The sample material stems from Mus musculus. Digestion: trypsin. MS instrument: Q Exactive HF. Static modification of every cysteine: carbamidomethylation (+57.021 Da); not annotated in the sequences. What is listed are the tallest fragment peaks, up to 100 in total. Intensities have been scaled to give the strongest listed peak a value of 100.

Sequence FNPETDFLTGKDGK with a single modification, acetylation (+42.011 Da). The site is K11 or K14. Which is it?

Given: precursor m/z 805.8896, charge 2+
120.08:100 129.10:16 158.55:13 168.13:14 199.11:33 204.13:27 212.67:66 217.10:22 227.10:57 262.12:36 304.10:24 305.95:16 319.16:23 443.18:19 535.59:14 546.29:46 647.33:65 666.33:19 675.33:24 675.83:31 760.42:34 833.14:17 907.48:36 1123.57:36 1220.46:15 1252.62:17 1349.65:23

The residue carrying it is K11: FNPETDFLTGK(ac)DGK. Localization to K11 is in line with y2 at 204.13 and y3 at 319.16; localization to K14 is not.

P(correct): 99%
Peak identities: 120.08 is immonium F; 129.10 is y1-H2O; 199.11 is int PE-CO; 204.13 is y2; 227.10 is int PE; 262.12 is b2; 319.16 is y3; 443.18 is int PETD; 546.29 is y5; 647.33 is y6; 666.33 is y12-H2O²⁺; 675.33 is y12²⁺; 675.83 is y12²⁺ 13C; 760.42 is y7; 907.48 is y8; 1123.57 is y10; 1252.62 is y11; 1349.65 is y12